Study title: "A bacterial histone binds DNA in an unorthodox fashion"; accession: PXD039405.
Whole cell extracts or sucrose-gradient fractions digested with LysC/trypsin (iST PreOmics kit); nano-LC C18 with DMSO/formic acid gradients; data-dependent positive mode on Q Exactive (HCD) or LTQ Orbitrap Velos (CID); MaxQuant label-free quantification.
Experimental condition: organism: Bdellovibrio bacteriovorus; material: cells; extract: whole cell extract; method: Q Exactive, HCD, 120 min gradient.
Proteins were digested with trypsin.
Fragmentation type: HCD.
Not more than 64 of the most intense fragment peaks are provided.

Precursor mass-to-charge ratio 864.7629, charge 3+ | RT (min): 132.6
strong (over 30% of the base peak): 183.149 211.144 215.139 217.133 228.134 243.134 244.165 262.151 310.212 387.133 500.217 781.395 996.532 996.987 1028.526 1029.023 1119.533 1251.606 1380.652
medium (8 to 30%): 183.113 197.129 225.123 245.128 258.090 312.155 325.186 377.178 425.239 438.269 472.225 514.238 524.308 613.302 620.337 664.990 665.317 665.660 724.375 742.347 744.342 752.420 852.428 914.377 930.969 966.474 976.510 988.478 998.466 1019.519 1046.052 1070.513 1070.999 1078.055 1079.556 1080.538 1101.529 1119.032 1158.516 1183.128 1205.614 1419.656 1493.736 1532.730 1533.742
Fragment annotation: 215.139 is a2, 225.123 is b2-H2O, 243.134 is b2, 245.128 is y2-NH3, 262.151 is y2, 377.178 is y3, 387.133 is internal PC(cam)E, 500.217 is internal PC(cam)EI, 514.238 is y4, 613.302 is internal PC(cam)EII, 724.375 is y6, 742.347 is internal PC(cam)EIIE, 744.342 is internal PFPC(cam)EI, 781.395 is y7, 852.428 is y8, 966.474 is y9, 996.987 is y18++, 1070.513 is y19++, 1079.556 is y10, 1119.032 is y20++, 1119.533 is y20++ 13C, 1251.606 is y12, 1380.652 is y13, 1493.736 is y14
Possible peptides: {"ELLPFPC(cam)EIIEGDLNAGPLHDSR": "near certain"}
Molecular formula: C114H178N30O37S
Calculated mass: 2591.2690 Da
Error: -0.8 ppm
Matched intensity: 44%
Backbone bonds with an ion: 15 of 22
Organism: Bdellovibrio bacteriovorus
Precursor neutral mass: 2591.267 Da
Stretches of unproven order: E1-L2, P6-I9, G12-D13, P18-L19, S22-R23
Probably co-isolated: INPLVPVDLVIDHSVM(ox)VDAFGTPK (3+), giving 228.134 is b2, 244.165 is y2, 325.186 is b3, 438.269 is b4, 620.337 is y6, 1080.538 is y10, 1419.656 is y13, 1532.730 is y14